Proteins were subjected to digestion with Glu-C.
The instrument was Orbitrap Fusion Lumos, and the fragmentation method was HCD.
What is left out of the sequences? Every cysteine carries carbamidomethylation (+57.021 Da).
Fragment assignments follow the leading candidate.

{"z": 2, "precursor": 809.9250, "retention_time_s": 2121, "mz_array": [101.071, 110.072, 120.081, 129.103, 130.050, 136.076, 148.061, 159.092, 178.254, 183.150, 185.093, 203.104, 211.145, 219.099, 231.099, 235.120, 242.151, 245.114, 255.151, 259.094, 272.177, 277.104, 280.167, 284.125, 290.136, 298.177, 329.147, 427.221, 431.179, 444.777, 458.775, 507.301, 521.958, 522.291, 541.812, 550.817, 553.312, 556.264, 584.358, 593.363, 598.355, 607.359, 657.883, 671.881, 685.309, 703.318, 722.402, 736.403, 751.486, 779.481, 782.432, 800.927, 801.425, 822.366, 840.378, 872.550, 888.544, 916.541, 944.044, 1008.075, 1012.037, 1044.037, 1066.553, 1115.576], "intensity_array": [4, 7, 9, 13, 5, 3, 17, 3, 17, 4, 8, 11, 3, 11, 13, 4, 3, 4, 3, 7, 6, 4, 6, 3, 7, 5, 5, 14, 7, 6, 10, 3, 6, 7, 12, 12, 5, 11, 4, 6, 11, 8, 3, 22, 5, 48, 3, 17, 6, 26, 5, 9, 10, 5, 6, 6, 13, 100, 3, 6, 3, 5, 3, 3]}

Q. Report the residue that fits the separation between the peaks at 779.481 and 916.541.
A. A residue mass of 137.059, that of histidine (H), matches the observed gap of 137.060.

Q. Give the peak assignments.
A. y1 +E 148.061, y2 +E 277.104, y6 703.318, y7 +H 840.378, y9 +LL 1066.553, b2 +PL 211.145, b5 +ARD 553.312, b7 +LL 779.481, b8 +H 916.541, b8++ 458.775, b9++ +P 507.301, b10++ +S 550.817, b11++ +L 607.359, b12++ +E 671.881, b13++ +E 736.403, y1-H2O 130.050, y2-H2O 259.094, y6-H2O 685.309, y7-H2O 822.366, b10-H2O++ 541.812, b11-H2O++ 598.355, a2 183.150, a7 751.486, a8 888.544, precursor-H2O++ 800.927, int(PS) 185.093, int(HP) 235.120, int(PSL-H2O) 280.167, int(PSL) 298.177, int(PSLE) 427.221, int(PSLEE) 556.264, imm. H 110.072, precursor-H2O++ M+1 801.425

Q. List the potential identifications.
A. PLARDLLHPSLEEE (confidence 0.99)

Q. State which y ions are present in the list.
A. y1, y2, y6, y7 and y9.

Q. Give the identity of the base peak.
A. The peak at m/z 916.541 is the ion b8, which here means the first 8 residues (PLARDLLH), charge 1+.

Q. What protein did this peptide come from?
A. Ribosomal protein eS27-like (RPS27L, Q71UM5), residues 2 to 15.